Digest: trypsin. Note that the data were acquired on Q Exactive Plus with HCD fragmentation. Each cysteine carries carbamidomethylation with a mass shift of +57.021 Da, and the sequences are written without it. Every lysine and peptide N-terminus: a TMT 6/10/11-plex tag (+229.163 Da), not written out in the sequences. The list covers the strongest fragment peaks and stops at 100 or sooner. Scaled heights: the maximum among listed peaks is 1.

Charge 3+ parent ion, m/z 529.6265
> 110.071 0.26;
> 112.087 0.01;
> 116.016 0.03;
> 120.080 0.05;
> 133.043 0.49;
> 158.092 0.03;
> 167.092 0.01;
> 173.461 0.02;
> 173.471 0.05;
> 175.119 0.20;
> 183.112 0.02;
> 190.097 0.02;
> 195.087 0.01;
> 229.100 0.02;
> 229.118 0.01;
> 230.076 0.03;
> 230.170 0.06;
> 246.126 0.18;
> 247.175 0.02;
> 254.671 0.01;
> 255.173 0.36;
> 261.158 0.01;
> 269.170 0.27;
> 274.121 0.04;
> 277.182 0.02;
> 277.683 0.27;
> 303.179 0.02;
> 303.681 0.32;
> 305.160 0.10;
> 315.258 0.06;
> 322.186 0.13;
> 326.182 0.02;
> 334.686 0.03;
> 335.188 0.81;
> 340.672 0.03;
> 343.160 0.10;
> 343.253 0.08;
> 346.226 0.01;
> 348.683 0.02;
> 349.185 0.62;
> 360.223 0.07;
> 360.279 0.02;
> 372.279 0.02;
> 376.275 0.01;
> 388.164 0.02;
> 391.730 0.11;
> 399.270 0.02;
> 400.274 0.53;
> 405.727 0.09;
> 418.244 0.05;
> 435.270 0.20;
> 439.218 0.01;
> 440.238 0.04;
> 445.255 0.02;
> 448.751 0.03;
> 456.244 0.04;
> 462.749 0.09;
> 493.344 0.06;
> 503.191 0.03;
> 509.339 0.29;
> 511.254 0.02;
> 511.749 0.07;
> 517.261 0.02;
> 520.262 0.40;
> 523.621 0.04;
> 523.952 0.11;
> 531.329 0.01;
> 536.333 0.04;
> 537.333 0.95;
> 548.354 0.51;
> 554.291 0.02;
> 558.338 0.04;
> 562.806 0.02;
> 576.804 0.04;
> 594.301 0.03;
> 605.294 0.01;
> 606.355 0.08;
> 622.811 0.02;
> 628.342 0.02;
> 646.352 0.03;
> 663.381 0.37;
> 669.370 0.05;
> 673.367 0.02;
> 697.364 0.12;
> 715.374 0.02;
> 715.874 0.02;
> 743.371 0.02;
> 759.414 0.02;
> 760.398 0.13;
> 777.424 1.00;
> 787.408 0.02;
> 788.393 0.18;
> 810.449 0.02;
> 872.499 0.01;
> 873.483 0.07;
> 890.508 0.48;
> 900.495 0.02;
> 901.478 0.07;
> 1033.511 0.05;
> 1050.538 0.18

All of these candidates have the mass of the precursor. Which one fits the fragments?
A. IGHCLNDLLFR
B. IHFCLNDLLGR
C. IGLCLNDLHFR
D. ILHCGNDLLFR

Answer: A
Matched b and y ions per candidate: 21 for A, 6 for B, 6 for C and 13 for D.

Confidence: 99%
Assignments: y6 (777.424) | b3 (537.333) | b4++ (349.185) | b2 (400.274) | y4 (548.354) | immonium C(cam) (133.043) | y7 (890.508) | b7++ (520.262) | y5 (663.381) | a3 (509.339) | b3++ (269.170) | immonium H (110.071) | y3 (435.270) | y1 (175.119) | internal CL-CO (246.126) | y8 (1050.538) | y6-NH3 (760.398) | y2 (322.186) | b4 (697.364) | precursor-NH3+++ (523.952) | internal LND (343.160) | y2-NH3 (305.160) | b6++ (462.749) | b5++ (405.727) | b1 (343.253) | b7-NH3++ (511.749) | y7-NH3 (873.483) | a1 (315.258) | cleaved tag (230.170) | a4 (669.370) | y8-NH3 (1033.511) | immonium F (120.080) | y3-NH3 (418.244) | b8++ (576.804) | internal CL (274.121) | precursor-H2O+++ (523.621) | internal LNDL (456.244) | internal CLND (503.191) | y1-NH3 (158.092) | y9++ (594.301) | internal ND (230.076) | y5-NH3 (646.352) | y6-H2O (759.414) | y10++ (622.811) | b7-H2O++ (511.254) | internal CLN (388.164) | b5 (810.449) | a2 (372.279) | y8-NH3++ (517.261) | internal GH (195.087) | immonium R-NH3 (112.087) | internal LF (261.158) | y7-H2O (872.499) | y4-NH3 (531.329) | internal GH-CO (167.092) | internal DL (229.118)